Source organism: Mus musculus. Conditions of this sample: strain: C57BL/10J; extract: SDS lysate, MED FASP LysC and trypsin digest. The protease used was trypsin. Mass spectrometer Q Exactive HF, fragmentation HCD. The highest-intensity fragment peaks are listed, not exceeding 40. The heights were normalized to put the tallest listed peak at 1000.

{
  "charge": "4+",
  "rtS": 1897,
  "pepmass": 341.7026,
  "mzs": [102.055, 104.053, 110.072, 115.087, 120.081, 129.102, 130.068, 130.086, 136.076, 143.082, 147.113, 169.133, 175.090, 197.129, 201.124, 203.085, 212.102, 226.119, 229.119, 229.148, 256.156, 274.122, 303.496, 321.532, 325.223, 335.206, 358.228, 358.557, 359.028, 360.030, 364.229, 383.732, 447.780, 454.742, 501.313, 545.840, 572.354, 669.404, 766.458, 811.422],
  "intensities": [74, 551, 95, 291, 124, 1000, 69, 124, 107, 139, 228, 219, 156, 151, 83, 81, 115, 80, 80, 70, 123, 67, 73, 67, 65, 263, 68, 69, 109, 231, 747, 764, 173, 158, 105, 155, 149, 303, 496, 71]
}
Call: MAAPVKPPATRPK
Match confidence: 99%
Modified residues: none
Molecular formula: C61H106N18O15S
Error: +0.5 ppm
Backbone bonds with an ion: 8 of 12
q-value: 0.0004
From protein: SLIT-ROBO Rho GTPase-activating protein 2 (Srgap2, Q91Z67)
Location: 1030-1042
Fragment ions:
y1-H2O: 129.102
y7 2+: 383.732
y10 3+: 364.229
immonium M: 104.053
y7: 766.458
y6: 669.404
internal AA-CO: 115.087
y6 2+: 335.206
y1: 147.113
internal PV-CO: 169.133
y8 2+: 447.780
a2: 175.090
y10 2+: 545.840
internal PV: 197.129
y5: 572.354
internal AA: 143.082
y1-NH3: 130.086
y7 3+: 256.156
y4: 501.313
b2: 203.085
b3: 274.122
internal PVK: 325.223